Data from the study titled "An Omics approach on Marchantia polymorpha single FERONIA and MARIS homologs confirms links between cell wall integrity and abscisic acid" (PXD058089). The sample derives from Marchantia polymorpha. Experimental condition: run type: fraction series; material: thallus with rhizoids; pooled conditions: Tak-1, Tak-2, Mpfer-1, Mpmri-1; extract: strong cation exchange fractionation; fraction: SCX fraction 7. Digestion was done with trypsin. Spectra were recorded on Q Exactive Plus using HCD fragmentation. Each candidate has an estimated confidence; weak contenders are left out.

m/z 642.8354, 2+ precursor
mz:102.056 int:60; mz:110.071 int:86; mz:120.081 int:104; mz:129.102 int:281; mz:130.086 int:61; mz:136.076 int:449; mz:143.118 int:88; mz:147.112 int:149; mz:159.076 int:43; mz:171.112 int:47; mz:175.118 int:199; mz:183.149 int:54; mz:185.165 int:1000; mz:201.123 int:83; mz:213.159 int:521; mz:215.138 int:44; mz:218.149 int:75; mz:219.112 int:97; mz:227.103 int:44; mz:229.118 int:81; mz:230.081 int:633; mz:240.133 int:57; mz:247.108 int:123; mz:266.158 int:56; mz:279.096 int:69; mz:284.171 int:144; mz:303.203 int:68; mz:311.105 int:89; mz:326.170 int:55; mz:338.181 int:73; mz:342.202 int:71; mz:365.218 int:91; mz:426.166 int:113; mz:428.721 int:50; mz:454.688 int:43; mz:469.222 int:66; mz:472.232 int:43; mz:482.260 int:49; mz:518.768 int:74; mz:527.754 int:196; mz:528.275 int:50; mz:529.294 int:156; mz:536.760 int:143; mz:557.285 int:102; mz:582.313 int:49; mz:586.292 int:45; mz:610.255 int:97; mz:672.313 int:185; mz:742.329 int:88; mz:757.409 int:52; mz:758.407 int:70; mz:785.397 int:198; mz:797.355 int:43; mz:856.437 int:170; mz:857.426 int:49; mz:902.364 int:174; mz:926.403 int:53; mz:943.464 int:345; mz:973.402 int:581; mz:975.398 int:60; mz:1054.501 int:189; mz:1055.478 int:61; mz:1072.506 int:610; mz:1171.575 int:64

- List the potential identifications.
  LVESALDC[+57.0215]LHK (99%)

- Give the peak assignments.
  102.056 immonium E | 110.071 immonium H | 129.102 y1-H2O | 130.086 y1-NH3 | 147.112 y1 | 159.076 int SA | 185.165 a2 | 201.123 int VE-CO | 213.159 b2 | 229.118 int VE | 284.171 y2 | 342.202 b3 | 428.721 y7++ | 472.232 y8++ | 482.260 b5-H2O | 527.754 y9-H2O++ | 536.760 y9++ | 557.285 y4 | 586.292 y10++ | 672.313 y5 | 785.397 y6 | 856.437 y7 | 943.464 y8 | 1054.501 y9-H2O | 1055.478 y9-NH3 | 1072.506 y9 | 1171.575 y10